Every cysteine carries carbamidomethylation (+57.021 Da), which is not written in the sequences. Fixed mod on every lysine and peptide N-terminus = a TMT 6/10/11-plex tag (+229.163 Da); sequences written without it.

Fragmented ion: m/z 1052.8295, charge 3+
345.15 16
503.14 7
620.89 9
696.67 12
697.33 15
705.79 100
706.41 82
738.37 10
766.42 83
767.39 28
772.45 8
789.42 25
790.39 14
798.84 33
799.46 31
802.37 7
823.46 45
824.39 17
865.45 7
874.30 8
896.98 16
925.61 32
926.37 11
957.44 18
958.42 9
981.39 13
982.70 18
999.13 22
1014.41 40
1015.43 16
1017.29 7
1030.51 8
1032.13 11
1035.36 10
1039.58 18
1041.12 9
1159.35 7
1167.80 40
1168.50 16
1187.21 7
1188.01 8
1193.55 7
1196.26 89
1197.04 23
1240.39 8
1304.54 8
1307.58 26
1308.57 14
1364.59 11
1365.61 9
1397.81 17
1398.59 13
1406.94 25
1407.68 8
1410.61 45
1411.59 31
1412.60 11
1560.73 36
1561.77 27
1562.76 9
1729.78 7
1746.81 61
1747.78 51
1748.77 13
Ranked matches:
1. GP[Oxidation]P[Oxidation]GPVGP[Oxidation]P[Oxidation]GSNGPVGEP[Oxidation]GPEGPAGNDGTP[Oxidation]GR | 20%
2. GPP[Oxidation]GP[Oxidation]VGP[Oxidation]P[Oxidation]GSNGPVGEP[Oxidation]GPEGPAGNDGTP[Oxidation]GR | 20%
The peaks do not settle the modification site.
Observed mass: 3155.467 Da
Assigned peaks (best match):
345.15 16 y3
503.14 7 y5
620.89 9 y13++
696.67 12 ?
697.33 15 ?
705.79 100 y15++
706.41 82 ?
738.37 10 ?
766.42 83 b6
767.39 28 b6 iso1
772.45 8 ?
789.42 25 y8
790.39 14 y8 iso1
798.84 33 y17++
799.46 31 ?
802.37 7 ?
823.46 45 b7
824.39 17 b7 iso1
865.45 7 ?
874.30 8 b17++
896.98 16 y19++
925.61 32 y20++
926.37 11 ?
957.44 18 y10
958.42 9 y10 iso1
981.39 13 ?
982.70 18 y21++
999.13 22 ?
1014.41 40 y11
1015.43 16 y11 iso1
1017.29 7 ?
1030.51 8 ?
1032.13 11 ?
1035.36 10 ?
1039.58 18 ?
1041.12 9 ?
1159.35 7 ?
1167.80 40 y25++
1168.50 16 ?
1187.21 7 y26-H2O++
1188.01 8 ?
1193.55 7 b11
1196.26 89 y26++
1197.04 23 ?
1240.39 8 y13
1304.54 8 ?
1307.58 26 b12
1308.57 14 b12 iso1
1364.59 11 b13
1365.61 9 b13 iso1
1397.81 17 b29-H2O++
1398.59 13 ?
1406.94 25 b29++
1407.68 8 ?
1410.61 45 y15
1411.59 31 y15 iso1
1412.60 11 ?
1560.73 36 b15
1561.77 27 b15 iso1
1562.76 9 ?
1729.78 7 b17-NH3
1746.81 61 b17
1747.78 51 b17 iso1
1748.77 13 ?

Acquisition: The origin of the sample is Mus musculus. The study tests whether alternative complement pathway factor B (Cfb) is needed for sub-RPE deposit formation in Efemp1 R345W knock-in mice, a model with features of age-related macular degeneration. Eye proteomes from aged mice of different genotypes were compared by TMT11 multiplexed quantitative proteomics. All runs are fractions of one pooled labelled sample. The peptides come from proteins digested with trypsin. Acquisition: CID on Orbitrap Fusion Lumos. Expect fragment mass errors of up to 0.5 m/z.